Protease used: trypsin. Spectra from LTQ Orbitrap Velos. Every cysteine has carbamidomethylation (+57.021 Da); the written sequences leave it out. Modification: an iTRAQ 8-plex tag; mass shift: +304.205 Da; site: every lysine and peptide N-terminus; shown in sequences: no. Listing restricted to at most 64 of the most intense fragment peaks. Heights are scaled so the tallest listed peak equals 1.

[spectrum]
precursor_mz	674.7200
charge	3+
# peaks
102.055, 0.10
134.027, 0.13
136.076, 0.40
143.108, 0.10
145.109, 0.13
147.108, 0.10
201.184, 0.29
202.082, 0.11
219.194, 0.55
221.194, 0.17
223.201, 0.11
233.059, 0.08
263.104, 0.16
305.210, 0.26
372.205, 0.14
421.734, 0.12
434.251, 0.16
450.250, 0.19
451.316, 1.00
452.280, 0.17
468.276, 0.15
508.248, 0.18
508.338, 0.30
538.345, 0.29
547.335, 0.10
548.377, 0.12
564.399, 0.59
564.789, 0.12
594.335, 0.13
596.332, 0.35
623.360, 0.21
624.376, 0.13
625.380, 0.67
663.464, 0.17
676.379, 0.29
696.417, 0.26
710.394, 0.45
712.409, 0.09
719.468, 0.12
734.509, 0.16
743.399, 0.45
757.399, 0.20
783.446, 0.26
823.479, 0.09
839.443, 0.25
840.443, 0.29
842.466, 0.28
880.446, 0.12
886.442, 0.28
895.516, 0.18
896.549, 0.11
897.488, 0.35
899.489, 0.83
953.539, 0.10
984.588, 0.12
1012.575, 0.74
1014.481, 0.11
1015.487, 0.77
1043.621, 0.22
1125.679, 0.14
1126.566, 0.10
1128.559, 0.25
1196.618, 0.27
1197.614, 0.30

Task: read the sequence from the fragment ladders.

The precursor ion at m/z 674.7200 carries charge 3+, so its neutral mass is 2021.138 Da.

y ions in order from the C-terminus, measured from water plus a proton (19.018):
y1 451.316: +432.298 = K(+304.21)
y2 538.345: +87.029 = S
y3 625.380: +87.035 = S
y4 696.417: +71.037 = A
y5 783.446: +87.029 = S
y6 897.488: +114.042 = N
Remainder from the last y ion to MH+: 1124.66 = a gap that this step does not resolve

b series read N-terminus first; origin at a proton (1.007):
b1 468.276: +467.269 = Y with the terminal +304.21
b2 596.332: +128.056 = Q
b3 743.399: +147.067 = F
b4 842.466: +99.067 = V
b5 899.489: +57.023 = G
b6 1012.575: +113.086 = L/I

The complement of y 897.488 lies 113.09 from b 1012.575: L/I

YQFVGLINSASSK matches; calculated mass 2021.141 Da. The mass differences alone cannot distinguish L from I.

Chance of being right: 0.99
What each peak is: 136.076 -> immonium Y; 305.210 -> intact tag; 451.316 -> y1; 468.276 -> b1; 538.345 -> y2; 596.332 -> b2; 625.380 -> y3; 696.417 -> y4; 743.399 -> b3; 783.446 -> y5; 842.466 -> b4; 897.488 -> y6; 899.489 -> b5; 1012.575 -> b6